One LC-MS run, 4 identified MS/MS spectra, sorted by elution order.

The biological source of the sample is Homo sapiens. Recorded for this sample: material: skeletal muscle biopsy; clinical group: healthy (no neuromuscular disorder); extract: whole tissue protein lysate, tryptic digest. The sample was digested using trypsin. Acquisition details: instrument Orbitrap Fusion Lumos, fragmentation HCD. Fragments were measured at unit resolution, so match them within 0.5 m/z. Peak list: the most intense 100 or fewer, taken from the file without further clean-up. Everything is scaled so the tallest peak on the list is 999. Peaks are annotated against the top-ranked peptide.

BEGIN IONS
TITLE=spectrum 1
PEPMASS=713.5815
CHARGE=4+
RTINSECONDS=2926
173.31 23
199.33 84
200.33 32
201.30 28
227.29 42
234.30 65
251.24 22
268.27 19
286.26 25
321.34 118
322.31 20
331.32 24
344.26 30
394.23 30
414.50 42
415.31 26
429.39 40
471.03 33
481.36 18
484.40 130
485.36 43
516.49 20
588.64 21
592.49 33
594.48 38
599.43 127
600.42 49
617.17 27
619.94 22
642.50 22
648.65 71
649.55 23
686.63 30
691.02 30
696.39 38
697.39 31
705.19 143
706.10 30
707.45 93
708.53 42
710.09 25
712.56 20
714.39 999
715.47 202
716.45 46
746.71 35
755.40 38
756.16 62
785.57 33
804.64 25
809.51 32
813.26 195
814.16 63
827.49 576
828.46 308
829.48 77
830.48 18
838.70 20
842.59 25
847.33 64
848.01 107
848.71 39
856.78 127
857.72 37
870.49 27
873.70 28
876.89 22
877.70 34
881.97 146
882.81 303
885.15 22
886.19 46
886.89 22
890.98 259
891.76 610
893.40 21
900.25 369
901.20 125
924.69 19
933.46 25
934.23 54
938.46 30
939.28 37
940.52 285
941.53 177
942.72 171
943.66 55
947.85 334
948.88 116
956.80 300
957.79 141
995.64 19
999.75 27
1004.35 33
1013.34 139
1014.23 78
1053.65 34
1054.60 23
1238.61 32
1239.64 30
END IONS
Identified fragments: y2 (234.30), y3 (321.34), b5 (429.39), y4 (484.40), y4 13C (485.36), b6 (592.49), y5 (599.43), y5 13C (600.42), b12++ (619.94), b13++ (648.65), b14++ (705.19), b7 (707.45), b7 13C (708.53), y7-H2O (809.51), b16++ (813.26), y7 (827.49), y7 13C (828.46), b17++ (856.78), b8 (870.49), b18-H2O++ (890.98), b18++ (900.25), y8 (940.52), y8 13C (941.53), b19++ (956.80), b20++ (1013.34), y9 (1053.65), y9 13C (1054.60), b12 (1238.61), b12 13C (1239.64)
Assignment: KAASAYDYGSSHGLTDSSLLLDDYSSK (0.90)
From protein: Myomesin-1 (MYOM1, P52179) | Residues whose order the peaks leave open: K1-A5, G9-H12, T15-D16, L21-D22, S26-K27

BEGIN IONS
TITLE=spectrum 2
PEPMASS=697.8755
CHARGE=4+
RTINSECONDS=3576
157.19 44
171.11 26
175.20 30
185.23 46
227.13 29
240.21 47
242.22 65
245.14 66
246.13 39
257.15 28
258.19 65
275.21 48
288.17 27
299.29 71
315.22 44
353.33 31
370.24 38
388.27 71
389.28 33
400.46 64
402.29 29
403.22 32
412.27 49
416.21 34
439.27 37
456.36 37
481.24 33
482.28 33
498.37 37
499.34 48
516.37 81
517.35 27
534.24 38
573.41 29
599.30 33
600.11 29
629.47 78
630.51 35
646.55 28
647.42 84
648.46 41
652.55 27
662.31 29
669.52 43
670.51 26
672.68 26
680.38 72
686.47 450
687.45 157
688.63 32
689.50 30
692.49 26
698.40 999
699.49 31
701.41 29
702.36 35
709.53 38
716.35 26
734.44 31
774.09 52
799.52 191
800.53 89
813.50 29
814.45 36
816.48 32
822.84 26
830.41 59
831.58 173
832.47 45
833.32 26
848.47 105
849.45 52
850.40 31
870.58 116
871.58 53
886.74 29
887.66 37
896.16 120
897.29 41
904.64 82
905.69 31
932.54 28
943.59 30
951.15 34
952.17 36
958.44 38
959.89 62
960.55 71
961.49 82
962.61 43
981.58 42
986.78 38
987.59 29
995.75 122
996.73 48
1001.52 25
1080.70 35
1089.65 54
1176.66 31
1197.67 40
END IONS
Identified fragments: b2-H2O (240.21), b2 (258.19), y2 (275.21), y3 (388.27), y7++ (400.46), y4-H2O (498.37), y4-NH3 (499.34), y4 (516.37), b4 (534.24), y5 (629.47), y5 13C (630.51), b5 (647.42), b5 13C (648.46), y6 (686.47), y6 13C (687.45), b12++ (709.53), b6 (734.44), b13++ (774.09), y7 (799.52), y7 13C (800.53), b7-H2O (830.41), b14++ (831.58), b7 (848.47), b7 13C (849.45), y8 (870.58), y8 13C (871.58), b15++ (896.16), b8-H2O (943.59), b16++ (959.89), b8 (961.49), b8 13C (962.61), y9-NH3 (981.58), b17++ (995.75), b19++ (1080.70), b9 (1089.65), b10 (1176.66)
Assignment: KEFEISNLQSKIEDEQALGIQLQK (0.99)
From protein: Myosin-2 (MYH2, Q9UKX2) | Residues whose order the peaks leave open: K1-E2, F3-E4, K11-I12, Q23-K24

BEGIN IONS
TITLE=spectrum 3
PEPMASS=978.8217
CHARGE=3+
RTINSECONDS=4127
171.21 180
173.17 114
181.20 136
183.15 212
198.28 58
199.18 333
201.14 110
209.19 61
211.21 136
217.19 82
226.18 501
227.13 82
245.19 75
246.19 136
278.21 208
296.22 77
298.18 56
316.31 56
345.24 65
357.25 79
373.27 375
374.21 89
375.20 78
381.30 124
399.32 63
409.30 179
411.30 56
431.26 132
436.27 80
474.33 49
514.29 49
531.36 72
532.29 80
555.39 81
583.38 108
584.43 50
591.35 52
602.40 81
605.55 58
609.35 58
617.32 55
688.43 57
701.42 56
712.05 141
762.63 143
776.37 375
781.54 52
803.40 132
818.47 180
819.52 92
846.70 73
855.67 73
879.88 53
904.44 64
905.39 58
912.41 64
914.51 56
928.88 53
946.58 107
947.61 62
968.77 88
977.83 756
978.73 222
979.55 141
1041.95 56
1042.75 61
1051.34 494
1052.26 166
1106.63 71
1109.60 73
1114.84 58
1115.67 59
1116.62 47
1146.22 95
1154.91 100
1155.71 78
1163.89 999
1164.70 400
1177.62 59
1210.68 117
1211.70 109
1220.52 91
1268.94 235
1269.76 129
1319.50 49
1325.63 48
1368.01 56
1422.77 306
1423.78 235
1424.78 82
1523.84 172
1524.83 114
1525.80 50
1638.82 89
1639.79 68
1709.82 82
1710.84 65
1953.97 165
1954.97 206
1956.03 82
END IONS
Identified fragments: a2 (173.17), b2-H2O (183.15), b2 (201.14), y2 (246.19), b3 (298.18), y3-H2O (357.25), b4-H2O (381.30), b4 (399.32), y4 (474.33), y5-NH3 (514.29), y5 (531.36), y10++ (555.39), b6-H2O (591.35), y6 (602.40), b6 (609.35), b7-H2O (688.43), y13++ (712.05), y14++ (762.63), y21+++ (776.37), y8 (818.47), y8 13C (819.52), y16++ (855.67), b17-H2O++ (904.44), y25+++ (912.41), y17++ (928.88), y9 (946.58), y9 13C (947.61), y18-H2O++ (968.77), y19++ (1051.34), y10 (1109.60), y21++ (1163.89), y11 (1210.68), y11 13C (1211.70), y22++ (1220.52), y23++ (1268.94), y24++ (1319.50), y12 (1325.63), y25++ (1368.01), y13 (1422.77), y13 13C (1423.78), y14 (1523.84), y14 13C (1524.83), y15 (1638.82), y15 13C (1639.79), y16 (1709.82), y16 13C (1710.84), y18 (1953.97), y18 13C (1954.97)
Assignment: AEPTPLPQFPFADTPDTYKSEAGVEVK (0.99)
From protein: Titin (TTN, Q8WZ42) | Residues whose order the peaks leave open: A1-E2, P7-Q8, S20-E21, V24-E25, V26-K27

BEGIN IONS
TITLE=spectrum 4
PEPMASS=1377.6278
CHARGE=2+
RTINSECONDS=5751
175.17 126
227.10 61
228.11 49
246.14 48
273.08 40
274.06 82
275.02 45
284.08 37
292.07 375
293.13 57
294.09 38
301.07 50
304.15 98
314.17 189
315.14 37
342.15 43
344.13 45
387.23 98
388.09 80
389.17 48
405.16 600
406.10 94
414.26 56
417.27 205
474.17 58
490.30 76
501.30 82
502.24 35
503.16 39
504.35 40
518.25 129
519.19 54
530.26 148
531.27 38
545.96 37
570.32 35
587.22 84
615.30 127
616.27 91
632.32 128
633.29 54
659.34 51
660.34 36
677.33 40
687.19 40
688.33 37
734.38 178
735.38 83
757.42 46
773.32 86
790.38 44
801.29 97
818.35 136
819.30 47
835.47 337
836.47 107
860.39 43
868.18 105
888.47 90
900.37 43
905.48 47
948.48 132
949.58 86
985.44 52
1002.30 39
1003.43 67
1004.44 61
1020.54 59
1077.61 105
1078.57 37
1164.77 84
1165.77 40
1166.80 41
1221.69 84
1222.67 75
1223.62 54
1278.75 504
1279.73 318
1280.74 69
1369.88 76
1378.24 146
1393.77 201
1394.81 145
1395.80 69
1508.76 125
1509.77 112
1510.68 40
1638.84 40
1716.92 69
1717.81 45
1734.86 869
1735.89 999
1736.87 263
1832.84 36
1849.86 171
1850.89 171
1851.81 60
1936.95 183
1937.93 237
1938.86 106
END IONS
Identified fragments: y1 (175.17), b2-H2O (274.06), b2 (292.07), y2 (304.15), b3-H2O (387.23), b3 (405.16), b3 13C (406.10), y3 (417.27), a4 (490.30), b4 (518.25), b4 13C (519.19), y4 (530.26), y4 13C (531.27), b5-NH3 (615.30), b5 (632.32), b5 13C (633.29), y5-H2O (659.34), y5 (677.33), y6 (734.38), y6 13C (735.38), a6 (790.38), b6-NH3 (801.29), b6 (818.35), b6 13C (819.30), y7 (835.47), y7 13C (836.47), y16++ (868.18), b7-NH3 (888.47), b7 (905.48), y8 (948.48), y8 13C (949.58), b8-H2O (1002.30), b8-NH3 (1003.43), b8 (1020.54), y9 (1077.61), y9 13C (1078.57), y10 (1164.77), y10 13C (1165.77), y11 (1221.69), y11 13C (1222.67), y12 (1278.75), y12 13C (1279.73), y13 (1393.77), y13 13C (1394.81), y14 (1508.76), y14 13C (1509.77), y16-H2O (1716.92), y16 (1734.86), y16 13C (1735.89), y17-NH3 (1832.84), y17 (1849.86), y17 13C (1850.89), y18 (1936.95), y18 13C (1937.93)
Assignment: MC[Carbamidomethyl]LLNWSDPEDDGGSEITGFIIER (0.99)
From protein: Titin (TTN, Q8WZ42) | Residues whose order the peaks leave open: M1-C2, P9-E10